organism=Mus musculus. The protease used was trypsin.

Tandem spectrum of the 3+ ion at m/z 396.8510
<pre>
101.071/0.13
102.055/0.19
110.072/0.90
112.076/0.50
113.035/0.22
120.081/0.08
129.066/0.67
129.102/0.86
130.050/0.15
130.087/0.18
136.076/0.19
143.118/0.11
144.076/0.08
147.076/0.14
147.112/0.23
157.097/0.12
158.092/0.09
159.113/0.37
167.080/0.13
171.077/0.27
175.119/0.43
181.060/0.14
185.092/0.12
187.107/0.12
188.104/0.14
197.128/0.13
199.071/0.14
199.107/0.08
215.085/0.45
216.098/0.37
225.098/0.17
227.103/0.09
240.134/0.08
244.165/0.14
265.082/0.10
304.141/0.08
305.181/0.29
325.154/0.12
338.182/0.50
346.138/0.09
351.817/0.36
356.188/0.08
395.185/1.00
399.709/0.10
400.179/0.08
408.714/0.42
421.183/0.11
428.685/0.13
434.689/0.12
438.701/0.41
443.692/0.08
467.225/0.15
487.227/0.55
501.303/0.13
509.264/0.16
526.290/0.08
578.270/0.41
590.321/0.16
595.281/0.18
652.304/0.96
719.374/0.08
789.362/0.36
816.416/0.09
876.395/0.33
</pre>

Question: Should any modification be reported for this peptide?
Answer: No, nothing to report.

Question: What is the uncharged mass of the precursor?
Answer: It comes to 1187.531 Da, via (m/z − 1.00728) × 3.

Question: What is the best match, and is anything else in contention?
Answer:
1. TNPSHGQEYR | 0.99

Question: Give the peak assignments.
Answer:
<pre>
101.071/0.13 immonium Q
102.055/0.19 immonium E
110.072/0.90 immonium H
112.076/0.50 ?
113.035/0.22 ?
120.081/0.08 ?
129.066/0.67 ?
129.102/0.86 ?
130.050/0.15 ?
130.087/0.18 ?
136.076/0.19 immonium Y
143.118/0.11 ?
144.076/0.08 ?
147.076/0.14 ?
147.112/0.23 ?
157.097/0.12 int PS-CO
158.092/0.09 y1-NH3+
159.113/0.37 ?
167.080/0.13 int PS-H2O
171.077/0.27 ?
175.119/0.43 y1+
181.060/0.14 ?
185.092/0.12 int PS
187.107/0.12 ?
188.104/0.14 a2+
197.128/0.13 ?
199.071/0.14 b2-NH3+
199.107/0.08 ?
215.085/0.45 ?
216.098/0.37 b2+
225.098/0.17 int SH
227.103/0.09 ?
240.134/0.08 ?
244.165/0.14 ?
265.082/0.10 ?
304.141/0.08 ?
305.181/0.29 ?
325.154/0.12 y8+++
338.182/0.50 y2+
346.138/0.09 ?
351.817/0.36 ?
356.188/0.08 ?
395.185/1.00 y6++
399.709/0.10 ?
400.179/0.08 b4+
408.714/0.42 ?
421.183/0.11 ?
428.685/0.13 ?
434.689/0.12 ?
438.701/0.41 y7++
443.692/0.08 ?
467.225/0.15 y3+
487.227/0.55 y8++
501.303/0.13 ?
509.264/0.16 ?
526.290/0.08 ?
578.270/0.41 ?
590.321/0.16 ?
595.281/0.18 y4+
652.304/0.96 y5+
719.374/0.08 ?
789.362/0.36 y6+
816.416/0.09 ?
876.395/0.33 y7+
</pre>